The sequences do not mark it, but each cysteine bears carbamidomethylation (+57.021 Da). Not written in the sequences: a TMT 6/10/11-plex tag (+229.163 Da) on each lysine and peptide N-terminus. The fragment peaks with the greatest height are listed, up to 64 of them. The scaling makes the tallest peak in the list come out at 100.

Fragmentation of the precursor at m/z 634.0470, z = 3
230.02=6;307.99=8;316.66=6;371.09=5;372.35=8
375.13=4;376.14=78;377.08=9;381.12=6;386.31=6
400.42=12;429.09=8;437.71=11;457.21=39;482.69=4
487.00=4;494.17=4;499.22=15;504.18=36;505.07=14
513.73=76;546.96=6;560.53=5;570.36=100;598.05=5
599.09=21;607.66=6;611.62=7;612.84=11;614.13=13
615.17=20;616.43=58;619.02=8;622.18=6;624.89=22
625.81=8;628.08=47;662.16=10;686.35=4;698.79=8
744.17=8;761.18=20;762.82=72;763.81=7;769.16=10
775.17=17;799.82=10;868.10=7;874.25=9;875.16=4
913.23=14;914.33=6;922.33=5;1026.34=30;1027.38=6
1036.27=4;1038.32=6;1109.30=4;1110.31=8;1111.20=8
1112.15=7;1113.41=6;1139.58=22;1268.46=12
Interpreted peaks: 316.66 is y3++ | 376.14 is y1+ | 377.08 is y1+ iso1 | 381.12 is y4++ | 437.71 is y5++ | 457.21 is b6++ | 487.00 is y2-NH3+ | 494.17 is y6++ | 504.18 is y2+ | 505.07 is y2+ iso1 | 513.73 is b7++ | 570.36 is b8++ | 607.66 is y8++ | 614.13 is y3-H2O+ | 615.17 is y3-NH3+ | 628.08 is precursor-H2O+++ | 686.35 is b4+ | 698.79 is b10++ | 744.17 is y4-NH3+ | 761.18 is y4+ | 762.82 is b11++ | 874.25 is y5+ | 875.16 is y5+ iso1 | 913.23 is b6+ | 914.33 is b6+ iso1 | 1026.34 is b7+ | 1027.38 is b7+ iso1 | 1139.58 is b8+ | 1268.46 is b9+
Assignment: NTQLNLLLEQQK
P(correct): 99%
Runners-up: none in contention
Mods: only the fixed ones
Molecular formula: C78[13C]8H148N20[15N]2O25
Monoisotopic mass: 1899.1195 Da
Error: -0.2 ppm
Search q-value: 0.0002
Protein: A-kinase anchor protein 9 (Akap9, Q70FJ1)
Residues: 3147-3158
Protein's organism: Mus musculus
Measured neutral mass: 1899.119 Da
Order not fixed by the main ion series: N1-L4, N5-L6

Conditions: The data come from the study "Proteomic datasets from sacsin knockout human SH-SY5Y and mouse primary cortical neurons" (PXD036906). Species of origin: Mus musculus. Digestion enzyme: trypsin. Dissociation method: CID. Low-resolution MS/MS; allow 0.5 m/z on fragment masses.